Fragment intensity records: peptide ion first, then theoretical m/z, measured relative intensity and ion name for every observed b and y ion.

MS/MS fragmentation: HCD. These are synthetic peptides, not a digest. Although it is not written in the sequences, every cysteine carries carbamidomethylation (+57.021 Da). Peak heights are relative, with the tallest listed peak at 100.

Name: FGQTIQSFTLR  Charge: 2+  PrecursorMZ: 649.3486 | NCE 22
175.119 9 y1
205.097 6 b2
288.203 5 y2
333.156 31 b3
389.251 15 y3
434.203 19 b4
536.319 13 y4
547.287 43 b5
575.814 7 y10++
623.351 41 y5
675.346 11 b6
751.410 100 y6
762.378 3 b7
864.494 35 y7
909.446 3 b8
965.541 44 y8
1010.494 1 b9
1093.600 2 y9
1123.578 2 b10
1150.621 6 y10

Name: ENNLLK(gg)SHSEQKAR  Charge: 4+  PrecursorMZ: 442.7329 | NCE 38
175.119 36 y1
240.133 5 y6+++
244.093 11 b2
246.156 45 y2
251.658 5 y4++
285.819 2 y7+++
314.830 3 y8+++
358.136 8 b3
359.696 16 y6++
374.251 30 y3
379.860 7 b9+++
395.543 2 y9+++
428.225 47 y7++
433.237 8 y10+++
457.241 1 b7++
470.932 2 y11+++
471.741 72 y8++
502.310 39 y4
584.304 12 b5
592.810 58 y9++
631.352 33 y5
649.352 38 y10++
705.894 7 y11++
718.384 100 y6
855.443 28 y7
942.475 44 y8
1184.613 1 y9

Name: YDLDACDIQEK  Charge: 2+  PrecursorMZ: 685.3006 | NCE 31
147.113 13 y1
276.155 12 y2
279.098 100 b2
392.182 4 b3
404.214 29 y3
432.200 6 y7++
507.209 15 b4
517.298 30 y4
546.255 2 y9++
632.325 28 y5
792.356 56 y6
863.393 82 y7
978.420 95 y8
1091.504 56 y9
1206.531 37 y10

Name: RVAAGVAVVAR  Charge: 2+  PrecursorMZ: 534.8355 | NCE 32
175.119 100 y1
246.156 6 y2
256.177 4 b2
277.674 3 b6++
313.193 21 b7++
327.214 2 b3
345.224 4 y3
362.727 21 b8++
398.251 3 b4
444.293 3 y4
455.272 3 b5
515.330 9 y5
554.341 12 b6
614.398 4 y6
625.378 48 b7
671.420 14 y7
724.446 62 b8
742.457 16 y8
813.494 44 y9
823.515 29 b9
894.552 50 b10
912.562 60 y10